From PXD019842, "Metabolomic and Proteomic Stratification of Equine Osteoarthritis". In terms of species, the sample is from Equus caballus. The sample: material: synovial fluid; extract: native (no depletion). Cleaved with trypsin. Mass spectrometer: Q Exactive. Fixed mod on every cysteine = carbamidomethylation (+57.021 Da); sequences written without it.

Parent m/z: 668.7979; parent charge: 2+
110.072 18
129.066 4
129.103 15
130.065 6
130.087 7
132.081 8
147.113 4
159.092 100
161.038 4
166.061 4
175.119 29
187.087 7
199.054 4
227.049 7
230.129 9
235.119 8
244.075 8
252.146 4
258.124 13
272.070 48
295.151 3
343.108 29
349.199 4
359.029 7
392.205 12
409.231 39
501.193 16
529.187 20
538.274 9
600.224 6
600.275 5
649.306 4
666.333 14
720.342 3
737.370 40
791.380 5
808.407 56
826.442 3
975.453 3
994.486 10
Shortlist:
#1 CQ(-nh3)AWAAQEPHR - 75%
Neutral mass: 1335.581 Da
Identified fragments:
- imm. W, 159.09
- y7, 808.41
- b2, 272.07
- y6, 737.37
- y3, 409.23
- b3, 343.11
- y1, 175.12
- b4, 529.19
- imm. H, 110.07
- a4, 501.19
- y5, 666.33
- AW internal, 258.12
- y3-NH3, 392.21
- y8, 994.49
- y4, 538.27
- AW-CO internal, 230.13
- PH internal, 235.12
- a2, 244.08
- b5, 600.22
- y7-NH3, 791.38
- y5-NH3, 649.31
- y6-NH3, 720.34
- y2-NH3, 295.15